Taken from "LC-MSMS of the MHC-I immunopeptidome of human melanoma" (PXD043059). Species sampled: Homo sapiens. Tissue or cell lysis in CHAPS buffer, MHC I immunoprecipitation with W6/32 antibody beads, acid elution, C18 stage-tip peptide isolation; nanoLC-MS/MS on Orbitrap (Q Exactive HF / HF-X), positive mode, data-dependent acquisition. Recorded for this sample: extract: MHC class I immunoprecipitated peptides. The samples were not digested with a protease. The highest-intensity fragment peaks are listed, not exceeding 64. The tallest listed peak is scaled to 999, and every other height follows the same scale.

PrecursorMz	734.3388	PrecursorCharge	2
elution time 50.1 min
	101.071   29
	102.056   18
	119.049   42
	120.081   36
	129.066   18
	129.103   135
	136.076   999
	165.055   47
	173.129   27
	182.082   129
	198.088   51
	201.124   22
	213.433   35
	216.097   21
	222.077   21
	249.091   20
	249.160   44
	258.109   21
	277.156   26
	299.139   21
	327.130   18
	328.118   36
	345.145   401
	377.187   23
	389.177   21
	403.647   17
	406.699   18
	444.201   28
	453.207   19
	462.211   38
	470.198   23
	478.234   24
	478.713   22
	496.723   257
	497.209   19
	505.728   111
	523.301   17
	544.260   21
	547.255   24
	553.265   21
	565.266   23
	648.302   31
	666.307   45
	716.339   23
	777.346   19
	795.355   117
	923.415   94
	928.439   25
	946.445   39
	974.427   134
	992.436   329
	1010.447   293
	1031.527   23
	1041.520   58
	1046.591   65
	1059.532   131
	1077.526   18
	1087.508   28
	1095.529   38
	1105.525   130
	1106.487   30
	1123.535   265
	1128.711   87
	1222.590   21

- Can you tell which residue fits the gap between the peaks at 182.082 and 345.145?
  Delta = 163.063; match: tyrosine (Y) (residue mass 163.063).

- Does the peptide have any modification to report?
  Yes, oxidation on M3.

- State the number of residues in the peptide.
  The peptide has 12 residues.

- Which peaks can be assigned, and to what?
  m/z 182.082: y1 +Y
m/z 345.145: y2 +Y
m/z 377.187: b3 +KTM[Oxidation]
m/z 478.234: b4 +T
m/z 565.266: b5 +S
m/z 795.355: b7 +TE
m/z 923.415: b8 +Q
m/z 462.211: b8(2+)
m/z 1010.447: b9 +S
m/z 505.728: b9(2+)
m/z 1123.535: b10 +L
m/z 547.255: b5-H2O
m/z 648.302: b6-H2O
m/z 777.346: b7-H2O
m/z 389.177: b7-H2O(2+)
m/z 453.207: b8-H2O(2+)
m/z 946.445: b9-CH4SO
m/z 992.436: b9-H2O
m/z 496.723: b9-H2O(2+)
m/z 497.209: b9-NH3(2+)
m/z 1059.532: b10-CH4SO
m/z 1105.525: b10-H2O
m/z 553.265: b10-H2O(2+)
m/z 1222.590: b11-CH4SO
m/z 173.129: internal SL-CO
m/z 198.088: internal QS-H2O
m/z 201.124: internal SL
m/z 216.097: internal QS
m/z 249.091: internal TM[Oxidation]
m/z 249.160: internal LY-CO
m/z 258.109: internal EQ
m/z 277.156: internal LY
m/z 101.071: immonium Q
m/z 102.056: immonium E
m/z 136.076: immonium Y

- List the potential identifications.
  KTM[Oxidation]TSTEQSLYY (very strong)